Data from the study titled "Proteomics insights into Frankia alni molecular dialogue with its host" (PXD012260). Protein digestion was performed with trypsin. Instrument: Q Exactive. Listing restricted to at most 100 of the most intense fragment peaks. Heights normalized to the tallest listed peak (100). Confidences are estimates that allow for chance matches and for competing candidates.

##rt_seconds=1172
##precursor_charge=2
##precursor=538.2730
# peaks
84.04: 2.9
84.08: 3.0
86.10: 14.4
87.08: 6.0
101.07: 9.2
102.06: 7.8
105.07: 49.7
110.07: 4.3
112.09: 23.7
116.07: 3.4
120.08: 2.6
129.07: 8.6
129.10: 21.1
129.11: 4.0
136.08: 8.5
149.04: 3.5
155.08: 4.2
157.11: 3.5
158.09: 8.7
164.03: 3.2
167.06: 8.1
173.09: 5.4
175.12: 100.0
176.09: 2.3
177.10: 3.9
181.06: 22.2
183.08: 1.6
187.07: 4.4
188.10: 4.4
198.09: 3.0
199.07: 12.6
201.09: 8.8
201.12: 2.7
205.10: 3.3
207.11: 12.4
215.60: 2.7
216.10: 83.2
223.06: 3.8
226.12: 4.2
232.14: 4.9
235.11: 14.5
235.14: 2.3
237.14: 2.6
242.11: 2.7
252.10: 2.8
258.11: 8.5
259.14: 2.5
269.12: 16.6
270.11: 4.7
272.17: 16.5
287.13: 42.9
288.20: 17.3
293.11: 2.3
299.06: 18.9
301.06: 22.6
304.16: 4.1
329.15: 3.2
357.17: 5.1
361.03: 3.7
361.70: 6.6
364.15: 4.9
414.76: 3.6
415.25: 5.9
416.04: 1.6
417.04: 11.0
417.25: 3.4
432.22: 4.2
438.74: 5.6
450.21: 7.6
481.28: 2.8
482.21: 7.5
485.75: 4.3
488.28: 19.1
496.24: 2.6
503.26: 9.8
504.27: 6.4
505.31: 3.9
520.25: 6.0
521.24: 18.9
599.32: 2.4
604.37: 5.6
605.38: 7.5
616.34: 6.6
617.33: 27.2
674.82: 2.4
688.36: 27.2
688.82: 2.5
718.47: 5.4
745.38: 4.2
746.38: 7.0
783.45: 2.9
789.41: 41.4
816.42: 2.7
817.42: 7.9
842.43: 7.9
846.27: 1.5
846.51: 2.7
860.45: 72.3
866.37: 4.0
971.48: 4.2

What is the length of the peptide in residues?
10 amino acid residues.

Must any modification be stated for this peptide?
None to report.

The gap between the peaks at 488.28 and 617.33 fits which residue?
The residue matching the gap of 129.05 is glutamate (E), residue mass 129.04.

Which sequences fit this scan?
SQATAEAELR
ID confidence: 99%

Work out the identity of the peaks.
y1+ (175.12) | y2+ (288.20) | y3+ (417.25) | y4+ (488.28) | y5+ (617.33) | y6+ (688.36) | y7+ (789.41) | y8+ (860.45) | b2+ (216.10) | b3+ (287.13) | y1-H2O+ (157.11) | y1-NH3+ (158.09) | y5-H2O+ (599.32) | y8-H2O+ (842.43) | y9-NH3+ (971.48) | y9-H2O++ (485.75) | b2-H2O+ (198.09) | b2-NH3+ (199.07) | b3-H2O+ (269.12) | b3-NH3+ (270.11) | a2+ (188.10) | a3+ (259.14) | int(AT-H2O) (155.08) | int(AT) (173.09) | int(AE-H2O) (183.08) | int(AE) (201.09) | immonium E-H2O (84.04) | immonium L/I (86.10) | immonium Q (101.07) | immonium E (102.06) | immonium R-NH3 (112.09) | immonium R (129.11)

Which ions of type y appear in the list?
y1, y2, y3, y4, y5, y6, y7 and y8.

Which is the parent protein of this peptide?
non-specific serine/threonine protein kinase (FRAAL6755, Q0RB10), residues 498 to 507.